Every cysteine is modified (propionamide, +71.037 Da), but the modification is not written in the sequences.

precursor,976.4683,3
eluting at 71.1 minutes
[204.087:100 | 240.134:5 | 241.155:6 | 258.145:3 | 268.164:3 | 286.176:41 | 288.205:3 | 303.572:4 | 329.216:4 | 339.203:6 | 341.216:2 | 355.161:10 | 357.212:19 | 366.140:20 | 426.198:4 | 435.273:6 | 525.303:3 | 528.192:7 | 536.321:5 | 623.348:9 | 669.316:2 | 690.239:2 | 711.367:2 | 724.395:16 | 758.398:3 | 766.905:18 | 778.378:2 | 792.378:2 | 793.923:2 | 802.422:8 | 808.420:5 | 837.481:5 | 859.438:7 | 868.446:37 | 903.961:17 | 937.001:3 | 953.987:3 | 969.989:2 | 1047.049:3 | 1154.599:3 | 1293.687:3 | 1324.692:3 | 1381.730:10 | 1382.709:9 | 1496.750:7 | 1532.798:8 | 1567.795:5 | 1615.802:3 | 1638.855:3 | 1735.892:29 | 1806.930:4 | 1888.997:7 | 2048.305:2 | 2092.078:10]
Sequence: SVVAPAADGGLNLTSTFLR, glycosylated (about 1038 Da of glycan, composition uncertain) [90%]
Matched peaks: 204.09 ox HexNAc, 240.13 int(APA), 268.16 b3-H2O, 286.18 b3, 288.21 y2, 329.22 a4, 339.20 b4-H2O, 341.22 int(LNL), 355.16 int(PAAD), 357.21 b4, 366.14 ox HexHexNAc, 435.27 y3, 525.30 b6, 528.19 ox Hex2HexNAc, 536.32 y4, 623.35 y5, 711.37 b8, 724.40 y6, 758.40 y15-NH3^2, 766.91 y15^2, 793.92 y16-NH3^2, 802.42 y16^2, 837.48 y7, 1293.69 y12, 1532.80 y15, 1889.00 Y0, 2092.08 Y1

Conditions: The origin of the sample is Bos taurus. Experimental condition: strain: German Holstein; material: kidney cortex and medulla; medium: total mixed ration, 15% crude protein. The proteins underwent trypsin digestion. The mass spectrometer was Q Exactive HF.